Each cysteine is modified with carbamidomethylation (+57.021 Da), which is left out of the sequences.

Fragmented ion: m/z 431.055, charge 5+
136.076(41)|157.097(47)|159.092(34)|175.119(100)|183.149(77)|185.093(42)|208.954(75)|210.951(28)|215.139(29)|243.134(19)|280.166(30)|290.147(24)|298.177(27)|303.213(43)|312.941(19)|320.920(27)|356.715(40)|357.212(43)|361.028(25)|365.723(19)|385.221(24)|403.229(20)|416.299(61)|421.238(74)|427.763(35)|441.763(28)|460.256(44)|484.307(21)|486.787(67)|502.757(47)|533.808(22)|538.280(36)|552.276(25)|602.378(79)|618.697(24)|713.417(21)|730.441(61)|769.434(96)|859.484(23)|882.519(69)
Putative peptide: SPLPTKRGTAGLLEQWLKR (confident)
Mods: none
Calculated mass: 2150.2324 Da
Protein: Abasic site processing protein HMCES (HMCES, Q96FZ2)
Position in protein: 322-340
Order not shown by the fragments: S1-P2, P4-G11
Interpreted peaks: 175.119 [y1], 602.378 [y4], 421.238 [y6-H2O²⁺], 486.787 [y7²⁺], 730.441 [y5], 416.299 [y3], 157.097 [a2], 357.212 [y5-NH3²⁺], 303.213 [y2], 185.093 [b2], 159.092 [immonium W], 280.166 [b3-H2O], 215.139 [internal LE-CO], 298.177 [b3], 618.697 [y16³⁺], 859.484 [y6], 533.808 [b11²⁺], 713.417 [y5-NH3], 243.134 [internal LE], 365.723 [y5²⁺]

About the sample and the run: Sample from Homo sapiens. Digested with trypsin. The fragmentation method was HCD.